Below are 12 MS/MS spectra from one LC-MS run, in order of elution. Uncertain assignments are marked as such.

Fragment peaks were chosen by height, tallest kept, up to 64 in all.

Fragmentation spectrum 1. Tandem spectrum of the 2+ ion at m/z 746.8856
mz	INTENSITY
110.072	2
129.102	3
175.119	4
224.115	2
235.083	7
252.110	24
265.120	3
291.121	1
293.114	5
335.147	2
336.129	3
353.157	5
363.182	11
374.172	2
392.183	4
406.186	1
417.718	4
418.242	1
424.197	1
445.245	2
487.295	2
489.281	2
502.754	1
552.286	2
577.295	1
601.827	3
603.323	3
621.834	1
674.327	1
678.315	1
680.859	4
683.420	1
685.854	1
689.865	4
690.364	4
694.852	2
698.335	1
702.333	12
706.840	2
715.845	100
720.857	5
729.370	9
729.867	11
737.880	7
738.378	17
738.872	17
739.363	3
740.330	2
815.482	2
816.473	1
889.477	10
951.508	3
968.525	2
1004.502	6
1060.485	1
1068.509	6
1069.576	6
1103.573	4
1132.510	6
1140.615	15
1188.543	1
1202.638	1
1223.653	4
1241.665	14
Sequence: NHTATH(+15.99)VINAAATR (prob. 90%)
Monoisotopic mass: 1491.7542 Da
Share of listed intensity explained: 37%
Matched peaks:
- imm. H, 110.07
- y1, 175.12
- a2, 224.12
- b2-NH3, 235.08
- b2, 252.11
- b3-H2O, 335.15
- b3-NH3, 336.13
- b3, 353.16
- b4-H2O, 406.19
- y4, 418.24
- b4, 424.20
- y5, 489.28
- b9 2+, 502.75
- y6, 603.32
- y13-H2O 2+, 680.86
- y13 2+, 689.87
- y13 2+ isotope, 690.36
- precursor-H2O 2+, 737.88
- precursor-NH3 2+, 738.38
- y8, 815.48
- y9-NH3, 951.51
- y9, 968.53
- b9, 1004.50
- y10, 1069.58
- y11, 1140.62
- y12-H2O, 1223.65
- y12, 1241.67

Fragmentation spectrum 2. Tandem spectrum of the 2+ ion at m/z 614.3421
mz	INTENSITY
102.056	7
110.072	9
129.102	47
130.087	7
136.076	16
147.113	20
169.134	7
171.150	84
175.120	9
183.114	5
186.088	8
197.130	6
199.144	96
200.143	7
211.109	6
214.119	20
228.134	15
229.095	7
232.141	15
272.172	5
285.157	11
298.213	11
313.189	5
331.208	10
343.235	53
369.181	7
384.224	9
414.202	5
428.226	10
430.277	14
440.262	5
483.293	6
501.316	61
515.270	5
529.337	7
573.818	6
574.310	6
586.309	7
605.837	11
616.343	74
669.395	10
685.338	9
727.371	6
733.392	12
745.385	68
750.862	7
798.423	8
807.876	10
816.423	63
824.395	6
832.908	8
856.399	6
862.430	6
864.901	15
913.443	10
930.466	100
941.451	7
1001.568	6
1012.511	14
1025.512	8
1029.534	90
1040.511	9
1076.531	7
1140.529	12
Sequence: VVVNAEN(+0.98)AVVGR (prob. 99%)
Monoisotopic mass: 1226.6619 Da
Share of listed intensity explained: 66%
Matched peaks:
- imm. E, 102.06
- a2, 171.15
- y1, 175.12
- internal NA, 186.09
- b2, 199.14
- internal VN, 214.12
- y2, 232.14
- internal VNA, 285.16
- b3, 298.21
- internal VVN, 313.19
- y3, 331.21
- internal VVNA, 384.22
- internal VNAE, 414.20
- y4, 430.28
- b5, 483.29
- y5, 501.32
- y10 2+, 515.27
- y6, 616.34
- b7, 727.37
- y7, 745.39
- y8, 816.42
- y9-NH3, 913.44
- y9, 930.47
- y10-NH3, 1012.51
- y10, 1029.53

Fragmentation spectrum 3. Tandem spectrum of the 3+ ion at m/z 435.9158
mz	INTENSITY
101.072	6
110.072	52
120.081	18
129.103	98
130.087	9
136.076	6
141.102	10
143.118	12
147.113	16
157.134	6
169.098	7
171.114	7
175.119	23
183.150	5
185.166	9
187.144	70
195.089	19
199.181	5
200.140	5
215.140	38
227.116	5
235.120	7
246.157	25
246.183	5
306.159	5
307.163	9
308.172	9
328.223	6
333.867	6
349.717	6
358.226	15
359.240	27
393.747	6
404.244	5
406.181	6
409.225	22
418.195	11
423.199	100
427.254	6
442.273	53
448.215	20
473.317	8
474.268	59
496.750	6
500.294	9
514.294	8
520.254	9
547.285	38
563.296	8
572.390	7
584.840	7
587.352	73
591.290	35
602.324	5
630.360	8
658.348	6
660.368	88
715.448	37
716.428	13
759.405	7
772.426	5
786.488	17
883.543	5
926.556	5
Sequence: unknown

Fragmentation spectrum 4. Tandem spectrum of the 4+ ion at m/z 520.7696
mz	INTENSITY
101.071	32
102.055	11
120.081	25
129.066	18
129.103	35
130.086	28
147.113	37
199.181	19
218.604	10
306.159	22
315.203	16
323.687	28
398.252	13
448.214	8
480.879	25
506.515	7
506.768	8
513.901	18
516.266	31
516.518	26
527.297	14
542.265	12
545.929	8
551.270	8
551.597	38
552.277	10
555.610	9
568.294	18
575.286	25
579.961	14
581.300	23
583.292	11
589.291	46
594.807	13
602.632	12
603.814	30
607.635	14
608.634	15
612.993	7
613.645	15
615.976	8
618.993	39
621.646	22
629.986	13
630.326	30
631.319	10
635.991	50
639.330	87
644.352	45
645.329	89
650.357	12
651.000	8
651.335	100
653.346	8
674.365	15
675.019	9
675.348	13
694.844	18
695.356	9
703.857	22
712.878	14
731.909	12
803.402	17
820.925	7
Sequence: GALREFEAAGERDVILPAK and a calcium ion in place of two protons (+37.947 Da), position not fixed by the fragments (prob. 90%)
Matched peaks:
- a2, 101.07
- imm. E, 102.06
- imm. F, 120.08
- b2, 129.07
- y1-H2O, 129.10
- y1-NH3, 130.09
- y1, 147.11
- y3, 315.20
- b4, 398.25
- b13 3+, 480.88
- y18 4+, 506.52
- y18 4+ isotope, 506.77
- b14 3+, 513.90
- precursor-H2O 4+, 516.27
- precursor-NH3 4+, 516.52
- b5, 527.30
- b15 3+, 551.60
- y10 2+, 568.29
- b16 3+, 589.29
- y11-H2O 2+, 594.81
- y11 2+, 603.81
- y16 3+, 613.65
- b17 3+, 621.65
- y12-H2O 2+, 630.33
- y12 2+, 639.33
- b18 3+, 645.33
- y17 3+, 651.34
- b6, 674.37
- y18 3+, 675.02
- y18 3+ isotope, 675.35
- y13-H2O 2+, 694.84
- y13 2+, 703.86
- b7, 803.40

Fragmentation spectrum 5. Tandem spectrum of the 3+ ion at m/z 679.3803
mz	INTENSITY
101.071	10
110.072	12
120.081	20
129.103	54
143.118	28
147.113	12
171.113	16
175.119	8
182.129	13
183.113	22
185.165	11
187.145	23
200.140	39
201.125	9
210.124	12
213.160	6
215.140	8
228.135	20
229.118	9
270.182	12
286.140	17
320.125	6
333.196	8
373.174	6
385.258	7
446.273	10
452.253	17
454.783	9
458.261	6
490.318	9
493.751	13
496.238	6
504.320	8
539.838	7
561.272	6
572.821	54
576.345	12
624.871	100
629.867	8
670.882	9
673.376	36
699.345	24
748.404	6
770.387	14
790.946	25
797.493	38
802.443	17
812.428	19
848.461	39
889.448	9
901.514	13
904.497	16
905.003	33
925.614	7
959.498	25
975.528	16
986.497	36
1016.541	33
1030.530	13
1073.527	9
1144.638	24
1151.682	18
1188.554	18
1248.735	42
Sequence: QVIDGFQPPEKPTTLPLR (prob. 90%)
Monoisotopic mass: 2035.1102 Da
Share of listed intensity explained: 50%
Matched peaks:
- a1, 101.07
- imm. F, 120.08
- y1, 175.12
- internal VI-CO, 185.17
- internal TL-CO, 187.15
- a2, 200.14
- internal ID-CO, 201.13
- b2-H2O, 210.12
- internal VI, 213.16
- internal TL, 215.14
- b2, 228.14
- internal ID, 229.12
- internal IDG, 286.14
- internal DGF, 320.13
- y3, 385.26
- internal PPEK, 452.25
- y8-NH3 2+, 454.78
- b5-NH3, 496.24
- y10 2+, 576.35
- y11 2+, 624.87
- precursor-H2O 3+, 673.38
- b7-H2O, 770.39
- y14 2+, 790.95
- y7, 797.49
- y15 2+, 848.46
- y16 2+, 905.00
- y10, 1151.68
- y11, 1248.74

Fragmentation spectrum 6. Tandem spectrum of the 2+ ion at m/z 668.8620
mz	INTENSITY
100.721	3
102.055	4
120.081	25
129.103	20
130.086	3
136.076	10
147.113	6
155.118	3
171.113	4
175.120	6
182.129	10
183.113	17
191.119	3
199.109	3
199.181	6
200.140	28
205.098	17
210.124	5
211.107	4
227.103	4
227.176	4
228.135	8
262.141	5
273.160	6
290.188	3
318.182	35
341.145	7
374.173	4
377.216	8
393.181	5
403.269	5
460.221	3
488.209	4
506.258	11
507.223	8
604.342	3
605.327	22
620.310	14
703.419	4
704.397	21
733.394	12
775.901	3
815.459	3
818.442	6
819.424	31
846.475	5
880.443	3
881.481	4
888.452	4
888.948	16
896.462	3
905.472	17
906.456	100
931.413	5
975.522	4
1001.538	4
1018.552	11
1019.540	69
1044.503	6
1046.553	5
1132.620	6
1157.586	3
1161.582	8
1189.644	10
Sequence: FGILSDVVQ(+0.98)TTR (prob. 99%)
Monoisotopic mass: 1335.7034 Da
Share of listed intensity explained: 55%
Matched peaks:
- imm. F, 120.08
- internal GI, 171.11
- y1, 175.12
- internal IL-CO, 199.18
- b2, 205.10
- internal IL, 227.18
- a3, 290.19
- b3, 318.18
- y3, 377.22
- y4, 506.26
- y5, 605.33
- y6, 704.40
- y7, 819.42
- y8-H2O, 888.45
- y8, 906.46
- y9-H2O, 1001.54
- y9, 1019.54
- y10, 1132.62
- y11, 1189.64

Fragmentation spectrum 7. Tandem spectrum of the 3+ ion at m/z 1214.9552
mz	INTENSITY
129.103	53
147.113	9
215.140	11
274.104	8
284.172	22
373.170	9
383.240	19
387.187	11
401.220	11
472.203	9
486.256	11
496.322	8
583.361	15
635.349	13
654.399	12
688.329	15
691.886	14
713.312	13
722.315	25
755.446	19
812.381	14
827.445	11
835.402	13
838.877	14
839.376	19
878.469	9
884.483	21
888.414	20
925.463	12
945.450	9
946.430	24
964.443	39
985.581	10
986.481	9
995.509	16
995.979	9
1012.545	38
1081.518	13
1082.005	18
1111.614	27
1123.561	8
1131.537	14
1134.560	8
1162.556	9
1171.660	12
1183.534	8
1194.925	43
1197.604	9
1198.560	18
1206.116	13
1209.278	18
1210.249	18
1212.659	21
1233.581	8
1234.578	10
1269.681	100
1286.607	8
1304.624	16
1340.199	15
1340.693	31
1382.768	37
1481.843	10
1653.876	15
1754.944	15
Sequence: EIKW(+15.99)DFEPTAAAGDEVITGDVIGTVQETASIVHK (prob. 70%); another sequence or form (prob. 30%)
Matched peaks:
- y1-H2O, 129.10
- y1, 147.11
- a2, 215.14
- internal TGD, 274.10
- y2, 284.17
- internal TGDV, 373.17
- y3, 383.24
- internal ITGD, 387.19
- y4, 496.32
- y5, 583.36
- y12 2+, 635.35
- y6, 654.40
- b5, 688.33
- y13 2+, 691.89
- y7, 755.45
- y16 2+, 827.45
- b6, 835.40
- b15 2+, 838.88
- b15 2+ isotope, 839.38
- y8, 884.48
- b16 2+, 888.41
- b7-H2O, 946.43
- b7, 964.44
- b18-H2O 2+, 986.48
- y9-NH3, 995.51
- y9, 1012.55
- b20 2+, 1081.52
- y10, 1111.61
- b9, 1162.56
- precursor-NH3 3+, 1209.28
- y11, 1212.66
- b10, 1233.58
- b10 isotope, 1234.58
- y12, 1269.68
- b11-H2O, 1286.61
- b11, 1304.62
- y27 2+, 1340.20
- y27 2+ isotope, 1340.69
- y13, 1382.77
- y14, 1481.84
- y16, 1653.88
- y17, 1754.94

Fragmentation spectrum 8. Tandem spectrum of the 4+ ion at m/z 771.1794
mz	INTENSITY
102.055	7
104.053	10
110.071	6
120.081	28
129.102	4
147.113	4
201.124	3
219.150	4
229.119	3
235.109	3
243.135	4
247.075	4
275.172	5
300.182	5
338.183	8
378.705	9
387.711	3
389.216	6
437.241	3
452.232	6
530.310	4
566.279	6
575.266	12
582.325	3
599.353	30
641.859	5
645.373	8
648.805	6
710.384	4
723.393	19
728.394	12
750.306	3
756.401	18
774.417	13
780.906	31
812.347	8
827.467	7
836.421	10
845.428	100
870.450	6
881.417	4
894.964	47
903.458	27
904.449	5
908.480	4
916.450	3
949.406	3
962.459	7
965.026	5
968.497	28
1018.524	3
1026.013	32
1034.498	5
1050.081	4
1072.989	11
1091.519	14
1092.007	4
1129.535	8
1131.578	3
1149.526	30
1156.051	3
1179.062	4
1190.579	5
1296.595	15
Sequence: GLHPSGLQDILVNN(+0.98)VKELVALNPEVQGAR (prob. 35%); GLHPSGLQDILVN(+0.98)NVKELVALNPEVQGAR (prob. 30%); another sequence or form (prob. 35%)
Positional isomers that this scan does not fully resolve.
Matched peaks (best match):
- imm. E, 102.06
- imm. H, 110.07
- y7 2+, 378.71
- y5, 530.31
- y7, 756.40
- y8, 870.45
- b17 2+, 908.48
- b18 2+, 965.03
- b10, 1018.52
- b20 2+, 1050.08

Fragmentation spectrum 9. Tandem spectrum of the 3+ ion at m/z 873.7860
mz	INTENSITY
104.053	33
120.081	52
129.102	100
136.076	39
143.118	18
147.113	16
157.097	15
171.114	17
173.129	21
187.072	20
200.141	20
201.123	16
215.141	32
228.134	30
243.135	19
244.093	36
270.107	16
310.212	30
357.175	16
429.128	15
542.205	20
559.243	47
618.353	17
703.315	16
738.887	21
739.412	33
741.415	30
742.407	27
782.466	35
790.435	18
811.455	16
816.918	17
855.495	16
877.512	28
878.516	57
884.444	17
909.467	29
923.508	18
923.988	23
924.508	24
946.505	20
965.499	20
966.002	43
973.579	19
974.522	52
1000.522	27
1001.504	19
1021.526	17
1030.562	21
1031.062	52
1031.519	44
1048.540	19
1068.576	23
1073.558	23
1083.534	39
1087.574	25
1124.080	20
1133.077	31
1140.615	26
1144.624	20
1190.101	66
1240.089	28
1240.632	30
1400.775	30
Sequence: no reliable match

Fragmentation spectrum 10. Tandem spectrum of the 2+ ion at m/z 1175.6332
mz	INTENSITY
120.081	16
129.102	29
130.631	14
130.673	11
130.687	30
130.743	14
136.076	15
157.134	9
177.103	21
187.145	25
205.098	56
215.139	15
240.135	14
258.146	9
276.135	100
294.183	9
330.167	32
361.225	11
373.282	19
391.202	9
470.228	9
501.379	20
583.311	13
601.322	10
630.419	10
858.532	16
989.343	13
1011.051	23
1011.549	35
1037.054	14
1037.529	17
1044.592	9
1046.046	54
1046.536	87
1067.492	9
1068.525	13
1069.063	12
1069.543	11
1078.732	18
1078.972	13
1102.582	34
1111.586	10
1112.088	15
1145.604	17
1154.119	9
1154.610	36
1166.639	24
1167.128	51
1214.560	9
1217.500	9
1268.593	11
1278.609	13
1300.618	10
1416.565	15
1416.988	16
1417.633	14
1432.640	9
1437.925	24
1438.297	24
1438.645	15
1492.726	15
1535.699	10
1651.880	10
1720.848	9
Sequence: no confident match

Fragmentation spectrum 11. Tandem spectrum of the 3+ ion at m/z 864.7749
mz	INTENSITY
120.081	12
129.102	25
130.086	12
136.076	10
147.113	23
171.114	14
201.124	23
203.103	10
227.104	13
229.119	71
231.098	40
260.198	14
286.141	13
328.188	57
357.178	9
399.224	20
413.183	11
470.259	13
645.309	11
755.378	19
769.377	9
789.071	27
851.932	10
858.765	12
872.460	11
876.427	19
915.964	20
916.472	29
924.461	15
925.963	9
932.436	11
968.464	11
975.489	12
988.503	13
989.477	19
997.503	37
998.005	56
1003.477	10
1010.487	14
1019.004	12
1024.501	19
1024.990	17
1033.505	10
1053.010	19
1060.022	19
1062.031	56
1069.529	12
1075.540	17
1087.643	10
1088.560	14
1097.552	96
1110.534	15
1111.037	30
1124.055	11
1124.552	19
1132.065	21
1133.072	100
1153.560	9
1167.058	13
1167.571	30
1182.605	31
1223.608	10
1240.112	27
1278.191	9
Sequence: no confident match

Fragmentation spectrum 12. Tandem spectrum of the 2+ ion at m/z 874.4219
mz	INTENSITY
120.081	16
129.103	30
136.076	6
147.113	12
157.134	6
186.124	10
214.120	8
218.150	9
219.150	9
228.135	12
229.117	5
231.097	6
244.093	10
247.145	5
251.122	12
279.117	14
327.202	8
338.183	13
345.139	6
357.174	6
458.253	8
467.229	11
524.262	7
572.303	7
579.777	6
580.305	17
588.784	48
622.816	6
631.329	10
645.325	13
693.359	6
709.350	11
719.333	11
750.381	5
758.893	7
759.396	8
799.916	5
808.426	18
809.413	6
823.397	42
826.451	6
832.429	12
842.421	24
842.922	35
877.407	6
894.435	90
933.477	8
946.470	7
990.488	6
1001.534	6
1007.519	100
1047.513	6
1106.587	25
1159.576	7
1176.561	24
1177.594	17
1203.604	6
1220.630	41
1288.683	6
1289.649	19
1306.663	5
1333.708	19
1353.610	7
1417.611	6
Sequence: none found

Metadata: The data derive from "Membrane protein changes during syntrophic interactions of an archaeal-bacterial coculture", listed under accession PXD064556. Species in the dataset: Nitratidesulfovibrio vulgaris str. Hildenborough and Methanococcus maripaludis S2. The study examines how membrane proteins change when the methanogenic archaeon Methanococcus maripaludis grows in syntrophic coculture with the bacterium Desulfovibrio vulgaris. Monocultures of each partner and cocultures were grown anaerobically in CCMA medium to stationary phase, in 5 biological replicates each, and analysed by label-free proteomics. Conditions of this sample: treatment: monoculture; material: whole cells; medium: CCMA medium, anaerobic, 37 °C; time: stationary phase. Proteins were cut into peptides with trypsin. These are HCD spectra acquired on Orbitrap Exploris 480.